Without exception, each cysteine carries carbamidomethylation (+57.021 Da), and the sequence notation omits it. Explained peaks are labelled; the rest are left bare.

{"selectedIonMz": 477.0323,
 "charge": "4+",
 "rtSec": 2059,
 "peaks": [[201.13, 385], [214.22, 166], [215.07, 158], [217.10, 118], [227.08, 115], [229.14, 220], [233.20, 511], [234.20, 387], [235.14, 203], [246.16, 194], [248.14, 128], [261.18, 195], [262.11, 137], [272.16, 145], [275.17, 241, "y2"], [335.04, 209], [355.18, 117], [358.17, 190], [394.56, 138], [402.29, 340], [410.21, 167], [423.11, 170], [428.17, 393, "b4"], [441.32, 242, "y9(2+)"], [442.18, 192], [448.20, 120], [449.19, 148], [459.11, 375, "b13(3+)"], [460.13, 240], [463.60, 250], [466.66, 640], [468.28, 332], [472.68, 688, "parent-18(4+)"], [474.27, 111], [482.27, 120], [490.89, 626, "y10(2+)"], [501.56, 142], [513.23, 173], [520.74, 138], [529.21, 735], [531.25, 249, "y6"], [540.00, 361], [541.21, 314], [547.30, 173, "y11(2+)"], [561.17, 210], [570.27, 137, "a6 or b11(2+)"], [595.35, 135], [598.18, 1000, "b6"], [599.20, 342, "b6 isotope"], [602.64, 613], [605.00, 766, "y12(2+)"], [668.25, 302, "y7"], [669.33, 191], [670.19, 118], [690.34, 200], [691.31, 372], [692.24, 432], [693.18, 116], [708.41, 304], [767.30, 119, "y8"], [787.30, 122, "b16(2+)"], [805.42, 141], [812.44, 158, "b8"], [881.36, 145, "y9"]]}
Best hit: RLASLGVDLVNVHAAGGKK
Assignment confidence: secure
Modifications: none
Elemental formula: C83H145N27O24
Precursor mass error: +2.4 ppm
Explained intensity: 35%
Bonds covered: 11 of 18
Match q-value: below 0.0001
Protein: Orotidine 5'-phosphate decarboxylase (pyrF, P25971)
Order not fixed by the main ion series: R1-S4, L5-G6, A14-G16

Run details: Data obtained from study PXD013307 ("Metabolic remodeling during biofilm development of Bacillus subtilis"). The sample analysed here came from Bacillus subtilis subsp. subtilis NCIB 3610 = ATCC 6051 = DSM 10. The proteins were cleaved with trypsin. Fragmentation technique: HCD. Fragments were measured at unit resolution, so match them within 0.5 m/z.